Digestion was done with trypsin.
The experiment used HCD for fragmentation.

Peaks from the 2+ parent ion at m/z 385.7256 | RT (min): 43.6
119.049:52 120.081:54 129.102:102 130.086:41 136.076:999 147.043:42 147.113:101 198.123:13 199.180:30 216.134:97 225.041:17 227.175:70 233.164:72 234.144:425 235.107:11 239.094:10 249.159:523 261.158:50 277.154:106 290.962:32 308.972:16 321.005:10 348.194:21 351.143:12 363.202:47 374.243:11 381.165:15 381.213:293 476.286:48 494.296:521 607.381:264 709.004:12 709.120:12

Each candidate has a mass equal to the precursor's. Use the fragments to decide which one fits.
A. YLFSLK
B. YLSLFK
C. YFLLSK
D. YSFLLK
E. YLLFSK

E, which is YLLFSK. b and y ions with a match: 4 for A, 4 for B, 3 for C, 2 for D and 6 for E.

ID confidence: confident, 99%
Peak assignments: y1 = 147.113 | y2 = 234.144 | y3 = 381.213 | y4 = 494.296 | y5 = 607.381 | b2 = 277.154 | y1-H2O = 129.102 | y1-NH3 = 130.086 | y2-H2O = 216.134 | y3-H2O = 363.202 | y4-H2O = 476.286 | a2 = 249.159 | internal LL-CO = 199.180 | internal LL = 227.175 | internal LF-CO = 233.164 | internal FS = 235.107 | internal LF = 261.158 | internal LFS = 348.194 | internal LLF = 374.243 | imm(F) = 120.081 | imm(Y) = 136.076